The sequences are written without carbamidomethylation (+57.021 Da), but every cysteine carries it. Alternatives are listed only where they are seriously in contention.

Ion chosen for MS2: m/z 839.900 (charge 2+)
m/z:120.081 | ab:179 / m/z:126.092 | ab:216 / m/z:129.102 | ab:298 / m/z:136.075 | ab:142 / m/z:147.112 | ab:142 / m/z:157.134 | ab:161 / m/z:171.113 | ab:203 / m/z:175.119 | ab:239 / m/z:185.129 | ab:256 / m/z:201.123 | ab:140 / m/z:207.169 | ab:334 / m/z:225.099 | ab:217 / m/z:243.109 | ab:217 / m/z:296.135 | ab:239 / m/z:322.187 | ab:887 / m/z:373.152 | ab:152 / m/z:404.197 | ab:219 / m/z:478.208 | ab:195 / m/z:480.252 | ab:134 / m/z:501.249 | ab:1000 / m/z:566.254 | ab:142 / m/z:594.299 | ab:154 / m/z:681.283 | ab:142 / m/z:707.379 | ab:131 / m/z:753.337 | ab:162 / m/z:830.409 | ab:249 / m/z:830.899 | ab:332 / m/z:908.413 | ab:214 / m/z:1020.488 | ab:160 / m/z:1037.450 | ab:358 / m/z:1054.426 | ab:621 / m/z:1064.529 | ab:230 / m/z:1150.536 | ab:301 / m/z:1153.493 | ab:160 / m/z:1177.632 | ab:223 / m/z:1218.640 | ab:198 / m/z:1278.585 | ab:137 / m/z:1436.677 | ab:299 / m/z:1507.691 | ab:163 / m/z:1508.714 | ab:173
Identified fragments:
mz,ion
175.119,y1+
322.187,y2+
566.254,y4+
681.283,y5+
908.413,y7+
1037.450,y8+
1150.536,y9+
1278.585,y10+
1436.677,y12+
1507.691,y13+
830.899,parent-H2O++
120.081,imm(F)
Candidate peptides:
1. (+43.01)-KAGTQIENIDEDFR (99%)
Modified residues: carbamylation on the N-terminus; Chemical formula: C70H111N21O27; Calculated monoisotopic mass: 1677.7958 Da; Explained intensity: 34%; Source protein: Alpha-actinin-4 (ACTN4, O43707); Neutral mass: 1677.785 Da

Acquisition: This sample is of Homo sapiens origin. Experimental condition: strain: OVISE; material: cultured cells; genotype: ARID1A mutant with tet-inducible wild-type ARID1A; treatment: vehicle (DMSO); time: 96 h; medium: RPMI 1640 with 10% fetal calf serum. The protease here was trypsin. Fragmentation was carried out by HCD.